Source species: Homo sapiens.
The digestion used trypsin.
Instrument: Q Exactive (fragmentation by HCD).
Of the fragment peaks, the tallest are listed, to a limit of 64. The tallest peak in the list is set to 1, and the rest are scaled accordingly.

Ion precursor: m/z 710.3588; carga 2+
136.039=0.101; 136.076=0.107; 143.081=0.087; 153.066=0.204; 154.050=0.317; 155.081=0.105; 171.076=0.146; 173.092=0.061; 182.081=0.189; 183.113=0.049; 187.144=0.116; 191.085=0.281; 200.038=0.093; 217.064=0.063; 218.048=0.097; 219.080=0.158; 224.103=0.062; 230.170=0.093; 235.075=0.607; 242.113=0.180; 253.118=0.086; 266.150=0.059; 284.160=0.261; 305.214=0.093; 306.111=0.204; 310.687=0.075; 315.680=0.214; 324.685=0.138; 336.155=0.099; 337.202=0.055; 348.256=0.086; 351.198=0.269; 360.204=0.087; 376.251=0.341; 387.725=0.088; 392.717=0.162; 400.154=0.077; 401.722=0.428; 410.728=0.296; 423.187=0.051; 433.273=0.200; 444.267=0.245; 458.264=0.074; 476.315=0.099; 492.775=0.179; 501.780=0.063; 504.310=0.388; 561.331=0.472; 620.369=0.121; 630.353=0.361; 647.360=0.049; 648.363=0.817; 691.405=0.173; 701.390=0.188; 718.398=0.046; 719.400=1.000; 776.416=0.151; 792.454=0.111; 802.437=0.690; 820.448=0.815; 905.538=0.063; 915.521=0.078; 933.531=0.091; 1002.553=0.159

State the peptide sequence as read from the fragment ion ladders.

Taking the precursor at m/z 710.3588 with its charge of 2+, we get a neutral mass of 1418.703 Da.

Reading the y ions from the C-terminus, with water plus a proton (19.018) as the start:
y1 182.081: +163.063 = Y
y2 253.118: +71.037 = A
y3 400.154: +147.036 = M(+15.99)
Last y ion to MH+: 1019.56 = a gap, left open

b ions read from the N-terminal end; the starting point is a proton (1.007):
b1 376.251: +375.244 = A with the terminal +304.21
b2 433.273: +57.022 = G
b3 504.310: +71.037 = A
b4 561.331: +57.021 = G
b5 648.363: +87.032 = S
b6 719.400: +71.037 = A
b7 820.448: +101.048 = T
b8 933.531: +113.083 = L/I

From b 933.531, y 400.154 and the neutral mass: 87.03 = S

The matched peptide is [+304.2071]-AGAGSATLSM[+15.9949]AY, calculated mass 1418.704 Da. The steps do not tell L from I, so the letters chosen there are not shown by the ladders.

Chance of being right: 0.99
Annotation: {"136.076": "imm. Y", "155.081": "internal-AT-H2O", "173.092": "internal-AT", "182.081": "y1", "191.085": "internal-M[+15.9949]A-CO", "217.064": "internal-SM[+15.9949]-H2O", "219.080": "internal-M[+15.9949]A", "235.075": "internal-SM[+15.9949]", "253.118": "y2", "305.214": "whole tag", "306.111": "internal-SM[+15.9949]A", "336.155": "y3-CH4SO", "348.256": "a1", "376.251": "b1", "400.154": "y3", "423.187": "y4-CH4SO", "433.273": "b2", "476.315": "a3", "504.310": "b3", "561.331": "b4", "620.369": "a5", "630.353": "b5-H2O", "648.363": "b5", "691.405": "a6", "701.390": "b6-H2O", "719.400": "b6", "792.454": "a7", "802.437": "b7-H2O", "820.448": "b7", "905.538": "a8", "915.521": "b8-H2O", "933.531": "b8", "1002.553": "b9-H2O"}